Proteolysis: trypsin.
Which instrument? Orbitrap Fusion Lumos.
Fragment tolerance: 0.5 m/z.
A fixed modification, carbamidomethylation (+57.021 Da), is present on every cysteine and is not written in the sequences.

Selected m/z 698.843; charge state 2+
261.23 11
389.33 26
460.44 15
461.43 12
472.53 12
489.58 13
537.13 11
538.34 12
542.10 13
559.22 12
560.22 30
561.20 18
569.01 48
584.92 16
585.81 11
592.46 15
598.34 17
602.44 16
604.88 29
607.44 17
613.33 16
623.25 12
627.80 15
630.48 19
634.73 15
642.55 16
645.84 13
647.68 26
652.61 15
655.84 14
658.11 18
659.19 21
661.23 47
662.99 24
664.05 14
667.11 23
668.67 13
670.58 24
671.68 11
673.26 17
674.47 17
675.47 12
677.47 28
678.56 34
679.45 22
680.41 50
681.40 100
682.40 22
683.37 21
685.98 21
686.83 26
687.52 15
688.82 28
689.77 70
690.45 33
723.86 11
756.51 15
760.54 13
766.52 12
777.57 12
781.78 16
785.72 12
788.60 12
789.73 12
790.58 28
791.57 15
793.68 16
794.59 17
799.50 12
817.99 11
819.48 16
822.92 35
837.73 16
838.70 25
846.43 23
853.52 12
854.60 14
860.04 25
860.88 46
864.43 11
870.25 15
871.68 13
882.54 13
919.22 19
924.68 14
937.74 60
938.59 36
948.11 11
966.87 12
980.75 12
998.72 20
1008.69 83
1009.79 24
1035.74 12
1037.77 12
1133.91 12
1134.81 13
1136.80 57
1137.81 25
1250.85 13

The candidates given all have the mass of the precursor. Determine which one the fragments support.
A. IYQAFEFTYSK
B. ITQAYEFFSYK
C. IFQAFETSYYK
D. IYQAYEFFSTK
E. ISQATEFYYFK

IFQAFETSYYK, listed as C. Match counts for b and y ions: 5 for A, 3 for B, 15 for C, 4 for D and 5 for E.

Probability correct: 0.99
Assignments: 261.23 is b2, 389.33 is b3, 460.44 is b4, 560.22 is y4, 569.01 is y9²⁺, 607.44 is b5, 661.23 is y5, 689.77 is precursor-H2O²⁺, 790.58 is y6, 791.57 is y6+i, 837.73 is b7, 924.68 is b8, 937.74 is y7, 938.59 is y7+i, 1008.69 is y8, 1009.79 is y8+i, 1136.80 is y9, 1137.81 is y9+i, 1250.85 is b10